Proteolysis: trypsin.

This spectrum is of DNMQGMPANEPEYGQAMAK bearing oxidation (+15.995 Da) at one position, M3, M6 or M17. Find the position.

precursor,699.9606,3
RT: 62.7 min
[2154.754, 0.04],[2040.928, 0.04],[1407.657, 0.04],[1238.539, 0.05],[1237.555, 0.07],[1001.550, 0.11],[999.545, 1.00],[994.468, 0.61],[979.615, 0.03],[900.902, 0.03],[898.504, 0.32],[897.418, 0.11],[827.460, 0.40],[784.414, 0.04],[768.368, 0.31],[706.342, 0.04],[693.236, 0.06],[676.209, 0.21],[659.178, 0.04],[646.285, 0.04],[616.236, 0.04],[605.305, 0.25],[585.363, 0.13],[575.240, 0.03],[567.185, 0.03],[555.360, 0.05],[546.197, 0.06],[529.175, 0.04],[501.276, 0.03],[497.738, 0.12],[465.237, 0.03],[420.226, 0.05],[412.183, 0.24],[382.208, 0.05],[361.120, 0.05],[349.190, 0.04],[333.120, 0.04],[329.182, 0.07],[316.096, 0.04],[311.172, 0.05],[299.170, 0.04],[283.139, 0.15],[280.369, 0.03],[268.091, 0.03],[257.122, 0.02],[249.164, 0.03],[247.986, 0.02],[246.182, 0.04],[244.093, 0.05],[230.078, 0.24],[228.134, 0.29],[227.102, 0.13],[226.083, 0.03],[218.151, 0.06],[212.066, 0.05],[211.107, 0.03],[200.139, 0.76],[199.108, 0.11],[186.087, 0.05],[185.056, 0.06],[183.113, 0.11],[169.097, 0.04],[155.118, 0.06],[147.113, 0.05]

The signal assigned to b3 at 361.120 and b5 at 546.197 is compatible with M6 and not with M3. When tested against y6 at 605.305, y7 at 768.368 and y9 at 994.468, the placement at M6 holds and the placement at M17 does not. DNMQGM(+15.99)PANEPEYGQAMAK, with M6 as the site.

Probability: 99%
Labelled peaks: y2-H2O (200.139) | y9 (994.468) | y7 (768.368) | y6 (605.305) | int. PANE (412.183) | b2 (230.078) | b6-NH3 (676.209) | int. PAN (283.139) | y9²⁺ (497.738) | y8 (897.418) | y11 (1237.555) | y2 (218.151) | b6 (693.236) | b5 (546.197) | y4 (420.226) | b2-H2O (212.066) | b3 (361.120) | y1 (147.113) | y3 (349.190) | a3 (333.120) | b5-NH3 (529.175) | y12-NH3²⁺ (646.285)